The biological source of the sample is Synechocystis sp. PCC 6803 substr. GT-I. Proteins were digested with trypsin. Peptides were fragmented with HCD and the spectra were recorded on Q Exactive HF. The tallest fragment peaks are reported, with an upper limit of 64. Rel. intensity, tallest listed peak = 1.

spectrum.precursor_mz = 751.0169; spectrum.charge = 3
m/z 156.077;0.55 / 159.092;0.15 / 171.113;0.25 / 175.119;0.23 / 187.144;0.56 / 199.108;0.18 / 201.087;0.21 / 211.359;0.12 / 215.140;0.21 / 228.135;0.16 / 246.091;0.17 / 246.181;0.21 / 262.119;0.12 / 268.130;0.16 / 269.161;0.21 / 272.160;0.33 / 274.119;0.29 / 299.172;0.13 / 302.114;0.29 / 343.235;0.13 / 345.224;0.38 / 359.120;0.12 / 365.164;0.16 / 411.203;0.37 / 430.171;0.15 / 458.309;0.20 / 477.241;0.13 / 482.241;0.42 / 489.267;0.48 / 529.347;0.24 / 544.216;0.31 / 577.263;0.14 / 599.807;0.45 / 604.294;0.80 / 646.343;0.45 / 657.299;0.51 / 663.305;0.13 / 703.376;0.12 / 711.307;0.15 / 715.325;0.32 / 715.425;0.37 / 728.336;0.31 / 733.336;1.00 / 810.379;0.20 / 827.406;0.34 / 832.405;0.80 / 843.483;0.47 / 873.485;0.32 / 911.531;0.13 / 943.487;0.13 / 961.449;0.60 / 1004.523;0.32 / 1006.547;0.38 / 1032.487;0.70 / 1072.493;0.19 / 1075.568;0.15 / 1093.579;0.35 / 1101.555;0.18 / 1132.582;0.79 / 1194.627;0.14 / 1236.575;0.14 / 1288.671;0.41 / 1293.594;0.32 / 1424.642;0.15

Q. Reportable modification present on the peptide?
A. Yes, the peptide is modified: deamidation on N16.

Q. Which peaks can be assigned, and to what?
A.
mz,ion
246.181,y2
489.267,y4
604.294,y5
733.336,y6
832.405,y7
961.449,y8
1032.487,y9
1236.575,y11
1293.594,y12
1424.642,y13
302.114,b2
430.171,b3
544.216,b4
657.299,b5
728.336,b6
827.406,b7
1072.493,b10
715.325,y6-H2O
711.307,b6-NH3
810.379,b7-NH3
274.119,a2
171.113,internal AV
201.087,internal AE
228.135,internal NI
246.091,internal MGG
262.119,internal GGF
299.172,internal NIA
359.120,internal EN(+0.98)N
159.092,immonium W

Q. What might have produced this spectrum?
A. {"DWQNIAVMGGFAEVEN(+0.98)NEVK": 0.95}

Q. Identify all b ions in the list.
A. b2, b3, b4, b5, b6, b7 and b10.

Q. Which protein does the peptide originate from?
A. ATP synthase epsilon chain (atpC, P26533), residues 56 to 75.

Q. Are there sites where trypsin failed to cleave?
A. Count: 0.

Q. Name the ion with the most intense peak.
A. mz=733.336; ion=y6; description=the last 6 residues (ENNEVK), charge 1+